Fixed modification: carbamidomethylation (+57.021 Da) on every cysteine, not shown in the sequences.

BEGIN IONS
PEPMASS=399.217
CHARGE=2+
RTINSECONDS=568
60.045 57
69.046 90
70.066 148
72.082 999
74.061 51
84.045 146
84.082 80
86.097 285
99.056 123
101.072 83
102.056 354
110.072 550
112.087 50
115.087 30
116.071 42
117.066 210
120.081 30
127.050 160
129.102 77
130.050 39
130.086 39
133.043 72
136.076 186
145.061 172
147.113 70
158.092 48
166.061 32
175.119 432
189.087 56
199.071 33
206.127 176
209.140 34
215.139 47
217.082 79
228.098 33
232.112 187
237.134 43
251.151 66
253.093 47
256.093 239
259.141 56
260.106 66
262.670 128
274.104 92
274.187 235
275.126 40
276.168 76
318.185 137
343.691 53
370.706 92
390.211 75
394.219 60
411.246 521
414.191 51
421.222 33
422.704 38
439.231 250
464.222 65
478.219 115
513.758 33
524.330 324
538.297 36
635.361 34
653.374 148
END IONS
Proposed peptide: GSEIHVR
ID confidence: 99%
Modifications: none
Formula: C33H56N12O11
Theoretical neutral mass: 796.4192 Da
Intensity explained: 69%
Specificity: one end was not made by the enzyme
Identified fragments: 60.045 = imm. S, 72.082 = imm. V, 84.045 = imm. E-H2O, 86.097 = imm. L/I, 102.056 = imm. E, 110.072 = imm. H, 112.087 = imm. R-NH3, 117.066 = a(2), 127.050 = b(2)-H2O, 145.061 = b(2), 158.092 = y(1)-NH3, 175.119 = y(1), 189.087 = int SE-CO, 199.071 = int SE-H2O, 209.140 = int HV-CO, 217.082 = int SE, 237.134 = int HV, 251.151 = int IH, 256.093 = b(3)-H2O, 262.670 = y(4)²⁺, 274.104 = b(3), 274.187 = y(2), 318.185 = y(5)-H2O²⁺, 370.706 = y(6)²⁺, 390.211 = p-H2O²⁺, 394.219 = y(3)-NH3, 411.246 = y(3), 524.330 = y(4), 635.361 = y(5)-H2O, 653.374 = y(5)

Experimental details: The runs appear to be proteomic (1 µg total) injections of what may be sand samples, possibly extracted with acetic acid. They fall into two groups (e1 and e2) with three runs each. The protease used was trypsin. The method of fragmentation was HCD.